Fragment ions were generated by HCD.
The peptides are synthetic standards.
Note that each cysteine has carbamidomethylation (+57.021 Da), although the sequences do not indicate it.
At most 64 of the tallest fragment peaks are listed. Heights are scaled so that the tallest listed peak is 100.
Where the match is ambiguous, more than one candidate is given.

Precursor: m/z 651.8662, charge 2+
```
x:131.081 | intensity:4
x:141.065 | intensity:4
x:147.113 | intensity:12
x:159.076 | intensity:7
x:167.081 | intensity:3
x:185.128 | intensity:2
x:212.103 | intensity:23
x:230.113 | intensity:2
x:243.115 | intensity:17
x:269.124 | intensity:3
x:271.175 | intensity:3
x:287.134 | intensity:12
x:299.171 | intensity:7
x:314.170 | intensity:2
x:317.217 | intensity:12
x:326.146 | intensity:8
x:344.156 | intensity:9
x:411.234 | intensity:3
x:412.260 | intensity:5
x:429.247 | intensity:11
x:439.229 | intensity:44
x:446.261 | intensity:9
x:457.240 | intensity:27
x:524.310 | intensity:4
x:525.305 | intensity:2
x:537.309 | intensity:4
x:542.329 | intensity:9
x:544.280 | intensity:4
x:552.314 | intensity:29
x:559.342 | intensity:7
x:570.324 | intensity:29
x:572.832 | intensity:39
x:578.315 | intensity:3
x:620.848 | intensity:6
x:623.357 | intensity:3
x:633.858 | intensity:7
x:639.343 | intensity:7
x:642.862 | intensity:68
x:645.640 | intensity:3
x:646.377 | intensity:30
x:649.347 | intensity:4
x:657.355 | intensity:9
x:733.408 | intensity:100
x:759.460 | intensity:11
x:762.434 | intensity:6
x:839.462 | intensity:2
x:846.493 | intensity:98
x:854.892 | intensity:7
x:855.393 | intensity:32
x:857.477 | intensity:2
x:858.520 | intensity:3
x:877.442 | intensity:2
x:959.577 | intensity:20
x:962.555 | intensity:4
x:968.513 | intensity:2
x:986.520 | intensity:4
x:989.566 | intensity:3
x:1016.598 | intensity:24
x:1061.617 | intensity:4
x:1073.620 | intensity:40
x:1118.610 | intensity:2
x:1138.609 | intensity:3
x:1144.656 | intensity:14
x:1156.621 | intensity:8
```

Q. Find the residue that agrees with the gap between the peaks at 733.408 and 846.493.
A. It works out to 113.085, which fits leucine or isoleucine (L/I) (residue mass 113.084).

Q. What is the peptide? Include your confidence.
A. GTAGGLLSSLEGLK
Chance of being right: 99%

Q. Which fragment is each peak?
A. 733.408: y7; 846.493: y8; 642.862: precursor-H2O++; 439.229: b6-H2O; 1073.620: y11; 572.832: y12++; 646.377: y6; 570.324: b7; 552.314: b7-H2O; 457.240: b6; 1016.598: y10; 212.103: b3-H2O; 959.577: y9; 1144.656: y12; 317.217: y3; 287.134: b4; 147.113: y1; 429.247: a6; 542.329: a7; 344.156: b5; 657.355: b8; 446.261: y4; 326.146: b5-H2O; 1156.621: b13; 299.171: internal AGGL; 639.343: b8-H2O; 159.076: b2; 559.342: y5; 537.309: y11++; 986.520: b11; 141.065: b2-H2O; 131.081: a2; 623.357: y13++; 1138.609: b13-H2O; 269.124: b4-H2O; 857.477: b10; 839.462: b10-H2O; 230.113: b3

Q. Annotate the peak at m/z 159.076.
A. The signal at m/z 159.076 is annotated b2: the first 2 residues (GT), charge 1+.

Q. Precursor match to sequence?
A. The calculated m/z equals 651.8668; accordingly, the error equals -0.9 ppm.